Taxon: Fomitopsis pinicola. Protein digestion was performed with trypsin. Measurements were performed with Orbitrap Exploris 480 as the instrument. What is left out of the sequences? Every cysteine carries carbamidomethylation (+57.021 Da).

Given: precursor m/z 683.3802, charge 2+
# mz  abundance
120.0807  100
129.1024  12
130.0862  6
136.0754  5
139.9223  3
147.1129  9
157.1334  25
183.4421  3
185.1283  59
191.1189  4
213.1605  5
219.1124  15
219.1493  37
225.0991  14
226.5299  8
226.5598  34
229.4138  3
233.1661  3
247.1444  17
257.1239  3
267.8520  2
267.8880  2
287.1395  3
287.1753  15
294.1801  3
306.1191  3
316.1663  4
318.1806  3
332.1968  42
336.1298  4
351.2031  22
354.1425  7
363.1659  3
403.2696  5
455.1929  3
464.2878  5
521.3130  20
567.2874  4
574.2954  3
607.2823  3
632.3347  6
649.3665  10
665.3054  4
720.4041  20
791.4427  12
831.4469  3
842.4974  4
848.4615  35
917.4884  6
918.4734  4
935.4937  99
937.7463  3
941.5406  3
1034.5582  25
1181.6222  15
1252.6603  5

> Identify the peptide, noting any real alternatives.
IAFVSGAAQGIGFK
How sure: 99%
Next best: -

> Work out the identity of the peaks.
120.0807 -> immonium F, 129.1024 -> y1-H2O, 130.0862 -> y1-NH3, 147.1129 -> y1, 157.1334 -> a2, 185.1283 -> b2, 191.1189 -> internal AF-CO, 219.1124 -> internal AF, 219.1493 -> internal FV-CO, 247.1444 -> internal FV, 257.1239 -> internal AQG, 294.1801 -> y2, 318.1806 -> internal AFV, 332.1968 -> b3, 351.2031 -> y3, 464.2878 -> y4, 521.3130 -> y5, 632.3347 -> y6-NH3, 649.3665 -> y6, 720.4041 -> y7, 791.4427 -> y8, 848.4615 -> y9, 917.4884 -> y10-H2O, 918.4734 -> y10-NH3, 935.4937 -> y10, 1034.5582 -> y11, 1181.6222 -> y12, 1252.6603 -> y13

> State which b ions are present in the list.
b2 and b3.

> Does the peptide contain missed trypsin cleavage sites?
No missed sites.

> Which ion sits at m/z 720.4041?
That peak, m/z 720.4041, is y7: the last 7 residues (AQGIGFK), charge 1+.